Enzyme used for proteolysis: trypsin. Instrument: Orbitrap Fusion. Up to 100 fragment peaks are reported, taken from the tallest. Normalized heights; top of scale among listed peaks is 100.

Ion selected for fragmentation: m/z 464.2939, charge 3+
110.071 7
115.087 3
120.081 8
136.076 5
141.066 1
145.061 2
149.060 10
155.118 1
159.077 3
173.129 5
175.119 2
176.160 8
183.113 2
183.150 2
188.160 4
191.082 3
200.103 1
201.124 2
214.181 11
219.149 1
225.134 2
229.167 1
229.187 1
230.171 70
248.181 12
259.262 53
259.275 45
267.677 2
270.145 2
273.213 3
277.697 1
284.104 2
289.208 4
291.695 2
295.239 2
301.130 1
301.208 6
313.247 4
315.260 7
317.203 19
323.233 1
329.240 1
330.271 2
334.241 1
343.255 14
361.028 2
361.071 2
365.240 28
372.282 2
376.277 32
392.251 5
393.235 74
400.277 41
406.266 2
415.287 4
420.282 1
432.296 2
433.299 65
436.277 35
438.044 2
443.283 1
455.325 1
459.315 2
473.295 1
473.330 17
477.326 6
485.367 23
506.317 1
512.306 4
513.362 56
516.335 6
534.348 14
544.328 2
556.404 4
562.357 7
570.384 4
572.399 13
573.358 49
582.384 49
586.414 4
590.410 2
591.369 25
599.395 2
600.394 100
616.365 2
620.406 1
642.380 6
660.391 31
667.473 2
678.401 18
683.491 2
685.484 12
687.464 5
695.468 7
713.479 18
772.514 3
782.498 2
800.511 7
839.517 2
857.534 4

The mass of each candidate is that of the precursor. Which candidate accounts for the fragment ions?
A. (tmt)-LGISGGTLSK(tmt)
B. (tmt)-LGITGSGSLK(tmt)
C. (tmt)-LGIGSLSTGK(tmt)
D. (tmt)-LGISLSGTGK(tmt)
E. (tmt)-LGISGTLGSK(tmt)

D ((tmt)-LGISLSGTGK(tmt)). Totals of matched b and y ions: 5 for A, 4 for B, 9 for C, 13 for D and 5 for E.

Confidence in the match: 0.99
What each peak is: 600.394 b4, 230.171 cleaved tag, 433.299 y2, 513.362 b3, 582.384 b4-H2O, 573.358 y4-H2O, 400.277 b2, 376.277 y1, 660.391 y5-H2O, 591.369 y4, 485.367 a3, 713.479 b5, 678.401 y5, 343.255 b1, 534.348 y3, 572.399 a4, 685.484 a5, 800.511 b6, 315.260 a1, 695.468 b5-H2O, 516.335 y3-H2O, 173.129 IS-CO internal, 857.534 b7, 415.287 y2-H2O, 772.514 a6, 159.077 GT internal, 267.677 y3++, 201.124 IS internal, 372.282 a2, 782.498 b6-H2O, 839.517 b7-H2O, 145.061 SG internal, 183.113 IS-H2O internal, 141.066 GT-H2O internal